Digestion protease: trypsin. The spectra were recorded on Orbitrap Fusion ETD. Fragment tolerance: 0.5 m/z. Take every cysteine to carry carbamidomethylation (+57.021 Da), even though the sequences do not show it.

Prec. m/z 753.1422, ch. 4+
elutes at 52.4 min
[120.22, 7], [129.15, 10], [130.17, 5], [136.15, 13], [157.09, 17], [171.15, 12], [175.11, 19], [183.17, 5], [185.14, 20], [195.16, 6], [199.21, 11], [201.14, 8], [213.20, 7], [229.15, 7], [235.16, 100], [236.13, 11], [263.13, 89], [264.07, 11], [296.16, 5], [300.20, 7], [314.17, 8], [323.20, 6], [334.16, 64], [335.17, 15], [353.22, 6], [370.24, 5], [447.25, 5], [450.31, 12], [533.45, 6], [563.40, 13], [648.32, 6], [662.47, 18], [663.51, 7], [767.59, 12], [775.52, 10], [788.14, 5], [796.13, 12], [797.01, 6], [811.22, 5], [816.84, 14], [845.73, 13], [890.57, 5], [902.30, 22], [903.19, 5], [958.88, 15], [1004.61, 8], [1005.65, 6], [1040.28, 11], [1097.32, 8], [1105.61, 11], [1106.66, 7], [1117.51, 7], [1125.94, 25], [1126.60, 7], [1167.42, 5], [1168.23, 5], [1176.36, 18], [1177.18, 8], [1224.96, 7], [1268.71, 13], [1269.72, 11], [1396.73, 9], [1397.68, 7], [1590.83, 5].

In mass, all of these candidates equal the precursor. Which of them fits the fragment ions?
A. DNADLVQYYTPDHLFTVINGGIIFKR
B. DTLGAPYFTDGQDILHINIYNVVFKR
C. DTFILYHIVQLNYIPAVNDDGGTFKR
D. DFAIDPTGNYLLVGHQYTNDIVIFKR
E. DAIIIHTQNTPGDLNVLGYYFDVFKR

Result: D, DFAIDPTGNYLLVGHQYTNDIVIFKR.

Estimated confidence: almost certain
Matched peaks: 120.22 is immonium F | 136.15 is immonium Y | 157.09 is y1-H2O | 175.11 is y1 | 235.16 is a2 | 263.13 is b2 | 334.16 is b3 | 447.25 is b4 | 450.31 is y3 | 563.40 is y4 | 662.47 is y5 | 663.51 is y5 isotope | 767.59 is y12 2+ | 775.52 is y6 | 796.13 is y13 2+ | 816.84 is y21 3+ | 845.73 is y14 2+ | 890.57 is y7 | 902.30 is y15 2+ | 958.88 is y16 2+ | 1004.61 is y8 | 1005.65 is y8 isotope | 1040.28 is y17 2+ | 1097.32 is y18 2+ | 1105.61 is y9 | 1106.66 is y9 isotope | 1125.94 is y19 2+ | 1176.36 is y20 2+ | 1224.96 is y21 2+ | 1268.71 is y10 | 1269.72 is y10 isotope | 1396.73 is y11 | 1397.68 is y11 isotope | 1590.83 is y13